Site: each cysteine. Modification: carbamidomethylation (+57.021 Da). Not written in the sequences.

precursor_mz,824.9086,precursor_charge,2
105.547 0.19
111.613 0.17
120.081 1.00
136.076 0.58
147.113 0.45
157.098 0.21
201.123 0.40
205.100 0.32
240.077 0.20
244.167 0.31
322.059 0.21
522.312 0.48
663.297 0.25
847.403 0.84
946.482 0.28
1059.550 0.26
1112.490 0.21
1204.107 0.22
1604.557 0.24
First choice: TMEDIIVALANDSEK
Match probability: 90%
Lower-ranked matches: none
Modified residues: none; Precursor mass error: +0.1 ppm; Bonds covered: 5 of 14; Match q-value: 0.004; Measured neutral mass: 1647.803 Da
Matched peaks: 147.113 -> y1; 205.100 -> a2; 663.297 -> y6; 847.403 -> y8; 946.482 -> y9; 1059.550 -> y10

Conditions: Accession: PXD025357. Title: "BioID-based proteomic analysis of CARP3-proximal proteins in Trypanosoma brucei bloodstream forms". The origin of the sample is Trypanosoma brucei. The study asks which proteins lie close to the flagellar tip protein CARP3, which is needed for social motility and tsetse fly salivary gland colonization in Trypanosoma brucei. Sample details: material: cells; time: bloodstream form. Digestion protease: trypsin. Recorded on Q Exactive. Peaks come from MaxQuant's processed lists, in which most multiply charged fragments are given as 1+.